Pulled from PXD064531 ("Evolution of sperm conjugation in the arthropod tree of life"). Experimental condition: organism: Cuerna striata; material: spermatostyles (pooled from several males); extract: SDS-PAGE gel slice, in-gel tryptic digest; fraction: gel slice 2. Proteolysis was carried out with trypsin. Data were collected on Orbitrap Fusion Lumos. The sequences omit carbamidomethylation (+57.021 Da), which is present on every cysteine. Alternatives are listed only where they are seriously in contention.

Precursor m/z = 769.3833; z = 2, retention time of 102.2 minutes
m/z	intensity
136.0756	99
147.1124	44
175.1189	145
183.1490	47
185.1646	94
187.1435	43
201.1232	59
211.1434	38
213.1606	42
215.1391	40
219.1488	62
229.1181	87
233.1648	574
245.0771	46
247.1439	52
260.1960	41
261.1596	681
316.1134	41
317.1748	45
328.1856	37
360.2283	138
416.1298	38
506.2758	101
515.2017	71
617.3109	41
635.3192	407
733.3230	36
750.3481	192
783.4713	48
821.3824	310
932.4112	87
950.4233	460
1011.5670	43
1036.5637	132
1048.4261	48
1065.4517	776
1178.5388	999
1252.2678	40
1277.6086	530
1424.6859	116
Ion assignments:
| m/z | ion |
|---|---|
| 175.12 | y1 +R |
| 506.28 | y4 +MLS |
| 635.32 | y5 +E |
| 750.35 | y6 +D |
| 821.38 | y7 +A |
| 950.42 | y8 +E |
| 1065.45 | y9 +D |
| 1178.54 | y10 +L |
| 1277.61 | y11 +V |
| 1424.69 | y12 +F |
| 261.16 | b2 +IF |
| 360.23 | b3 +V |
| 617.31 | y5-H2O |
| 733.32 | y6-NH3 |
| 932.41 | y8-H2O |
| 1048.43 | y9-NH3 |
| 233.16 | a2 |
| 185.16 | int(VL-CO) |
| 201.12 | int(LS) |
| 213.16 | int(VL) |
| 219.15 | int(FV-CO) |
| 229.12 | int(LD) |
| 245.08 | int(DE) |
| 247.14 | int(FV) |
| 316.11 | int(DEA) |
| 328.19 | int(VLD) |
Assignment: IFVLDEADEMLSR
Posterior probability: 0.99
Also possible: nothing close
Mods: none
Calculated monoisotopic mass: 1536.7494 Da
Mass error: +1.7 ppm
Explained intensity: 89%
Bonds covered: 10 of 12
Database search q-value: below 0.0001
Observed mass: 1536.752 Da
Stretches of unproven order: M10-S12